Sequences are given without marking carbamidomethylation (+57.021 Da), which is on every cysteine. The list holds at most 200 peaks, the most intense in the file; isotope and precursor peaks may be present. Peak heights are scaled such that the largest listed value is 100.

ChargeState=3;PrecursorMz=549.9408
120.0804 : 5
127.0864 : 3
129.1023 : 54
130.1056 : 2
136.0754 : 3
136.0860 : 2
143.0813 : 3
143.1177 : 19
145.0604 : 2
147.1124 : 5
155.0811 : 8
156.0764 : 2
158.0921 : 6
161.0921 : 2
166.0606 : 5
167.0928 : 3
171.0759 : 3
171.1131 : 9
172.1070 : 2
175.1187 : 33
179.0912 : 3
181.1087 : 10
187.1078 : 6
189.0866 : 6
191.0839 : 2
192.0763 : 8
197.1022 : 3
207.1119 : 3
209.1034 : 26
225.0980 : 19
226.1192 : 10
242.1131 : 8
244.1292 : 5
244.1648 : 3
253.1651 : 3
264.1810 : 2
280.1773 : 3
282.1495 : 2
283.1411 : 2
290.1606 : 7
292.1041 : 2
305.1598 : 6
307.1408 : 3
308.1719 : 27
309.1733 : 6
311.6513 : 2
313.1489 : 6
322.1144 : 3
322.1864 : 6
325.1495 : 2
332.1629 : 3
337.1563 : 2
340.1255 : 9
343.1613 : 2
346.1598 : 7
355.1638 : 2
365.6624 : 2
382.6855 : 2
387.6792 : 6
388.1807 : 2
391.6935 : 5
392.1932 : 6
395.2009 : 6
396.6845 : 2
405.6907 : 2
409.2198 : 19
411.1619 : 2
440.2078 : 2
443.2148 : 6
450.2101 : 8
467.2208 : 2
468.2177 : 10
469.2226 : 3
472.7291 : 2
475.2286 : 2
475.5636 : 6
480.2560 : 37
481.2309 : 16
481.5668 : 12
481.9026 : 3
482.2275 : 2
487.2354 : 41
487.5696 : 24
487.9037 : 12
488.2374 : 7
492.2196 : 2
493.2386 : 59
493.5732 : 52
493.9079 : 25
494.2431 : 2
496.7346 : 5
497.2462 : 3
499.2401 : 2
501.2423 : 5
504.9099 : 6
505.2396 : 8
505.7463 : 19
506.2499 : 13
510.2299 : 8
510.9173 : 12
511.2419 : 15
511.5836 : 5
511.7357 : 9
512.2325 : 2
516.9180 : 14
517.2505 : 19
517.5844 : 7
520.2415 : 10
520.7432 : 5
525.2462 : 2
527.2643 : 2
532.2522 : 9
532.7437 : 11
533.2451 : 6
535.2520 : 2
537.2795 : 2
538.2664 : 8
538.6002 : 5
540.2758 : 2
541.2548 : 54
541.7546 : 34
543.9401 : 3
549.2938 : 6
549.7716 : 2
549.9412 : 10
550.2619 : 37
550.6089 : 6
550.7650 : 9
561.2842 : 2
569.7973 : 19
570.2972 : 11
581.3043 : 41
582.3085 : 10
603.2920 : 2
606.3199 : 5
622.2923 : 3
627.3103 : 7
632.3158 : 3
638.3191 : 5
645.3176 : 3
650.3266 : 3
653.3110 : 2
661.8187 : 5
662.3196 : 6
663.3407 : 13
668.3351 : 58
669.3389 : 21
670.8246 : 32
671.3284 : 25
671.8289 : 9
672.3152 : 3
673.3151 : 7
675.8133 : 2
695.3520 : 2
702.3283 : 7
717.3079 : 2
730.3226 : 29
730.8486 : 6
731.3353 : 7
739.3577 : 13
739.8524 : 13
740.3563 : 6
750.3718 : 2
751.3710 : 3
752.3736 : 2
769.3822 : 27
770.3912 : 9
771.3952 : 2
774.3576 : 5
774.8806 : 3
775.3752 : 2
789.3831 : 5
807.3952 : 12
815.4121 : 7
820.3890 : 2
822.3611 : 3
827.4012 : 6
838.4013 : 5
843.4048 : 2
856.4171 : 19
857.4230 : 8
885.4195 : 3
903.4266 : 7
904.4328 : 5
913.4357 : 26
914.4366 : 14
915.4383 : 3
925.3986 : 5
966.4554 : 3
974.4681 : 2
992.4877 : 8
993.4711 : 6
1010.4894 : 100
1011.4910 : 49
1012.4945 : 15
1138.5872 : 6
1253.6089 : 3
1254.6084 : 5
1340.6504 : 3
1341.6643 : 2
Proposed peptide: VAHSDKPGSTSTASFR, confident
Modifications: none
Calculated mass: 1646.8012 Da
Precursor error: -0.4 ppm
Matched intensity: 59%
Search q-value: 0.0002
From protein: Vesicle-associated membrane protein-associated protein A (VAPA, Q9P0L0)
Measured neutral mass: 1646.801 Da
Order not shown by the fragments: none
Peak identities: 1010.4894 -> y(10), 493.2386 -> y(14)+++, 668.3351 -> y(6), 493.5732 -> y(14)+++ M+1, 1011.4910 -> y(10) M+1, 581.3043 -> y(5), 480.2560 -> y(4), 175.1187 -> y(1), 670.8246 -> y(13)++, 769.3822 -> y(7), 308.1719 -> b(3), 913.4357 -> y(9), 209.1034 -> int(AH), 493.9079 -> y(14)+++ M+2, 671.3284 -> y(13)++ M+1, 669.3389 -> y(6) M+1, 505.7463 -> y(10)++, 143.1177 -> a(2), 517.2505 -> y(15)+++ M+1, 569.7973 -> y(11)++, 856.4171 -> y(8), 409.2198 -> y(3), 225.0980 -> int(HS), 1012.4945 -> y(10) M+2, 516.9180 -> y(15)+++, 914.4366 -> y(9) M+1, 506.2499 -> y(10)++ M+1, 739.3577 -> y(14)++, 570.2972 -> y(11)++ M+1, 549.9412 -> p+++, 468.2177 -> int(HSDK), 582.3085 -> y(5) M+1, 181.1087 -> int(AH-CO), 171.1131 -> b(2), 770.3912 -> y(7) M+1, 340.1255 -> int(HSD), 671.8289 -> y(13)++ M+2, 857.4230 -> y(8) M+1, 992.4877 -> y(10)-H2O, 510.2299 -> b(5), 155.0811 -> int(PG), 242.1131 -> int(PGS), 290.1606 -> b(3)-H2O, 517.5844 -> y(15)+++ M+2, 627.3103 -> y(12)++, 158.0921 -> y(1)-NH3, 993.4711 -> y(10)-NH3, 730.8486 -> y(14)-NH3++, 662.3196 -> y(13)-NH3++, 309.1733 -> b(3) M+1, 189.0866 -> int(ST), 395.2009 -> b(4), 305.1598 -> y(2)-NH3, 392.1932 -> y(3)-NH3, 322.1864 -> y(2), 1138.5872 -> y(11), 244.1292 -> int(DK), 638.3191 -> b(6), 120.0804 -> Imm-F, 661.8187 -> y(13)-H2O++, 838.4013 -> y(8)-H2O, 127.0864 -> int(PG-CO), 1340.6504 -> y(13), 915.4383 -> y(9) M+2, 280.1773 -> a(3), 171.0759 -> int(ST-H2O), 751.3710 -> y(7)-H2O, 543.9401 -> p-H2O+++, 469.2226 -> int(HSDK) M+1, 774.8806 -> y(15)++, 1253.6089 -> y(12), 197.1022 -> int(HS-CO), 650.3266 -> y(6)-H2O, 322.1144 -> int(HSD-H2O), 411.1619 -> int(AHSD), 775.3752 -> y(15)++ M+1, 1341.6643 -> y(13) M+1, 343.1613 -> int(PGST), 161.0921 -> int(ST-CO), 482.2275 -> b(10)-NH3++, 282.1495 -> y(5)-H2O++, 145.0604 -> int(GS), 771.3952 -> y(7) M+2, 752.3736 -> y(7)-H2O M+1, 492.2196 -> b(5)-H2O, 561.2842 -> y(11)-NH3++, 494.2431 -> y(14)+++ M+3

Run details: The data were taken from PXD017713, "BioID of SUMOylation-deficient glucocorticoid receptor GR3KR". Organism of origin: Homo sapiens. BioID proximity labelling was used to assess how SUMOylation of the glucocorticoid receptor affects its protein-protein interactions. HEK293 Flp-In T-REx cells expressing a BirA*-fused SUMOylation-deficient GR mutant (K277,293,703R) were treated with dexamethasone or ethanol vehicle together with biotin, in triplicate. Sample conditions: strain: Flp-In 293 T-REx; material: cells; genotype: BirA*-GR3KR SUMOylation-deficient glucocorticoid receptor (K277,293,703R), tetracycline-inducible; treatment: vehicle (ethanol); time: 6 h; extract: Strep-Tactin biotin pull-down. The enzyme used for digestion was trypsin. The mass spectrometer used was LTQ Orbitrap Elite, with HCD as the fragmentation method.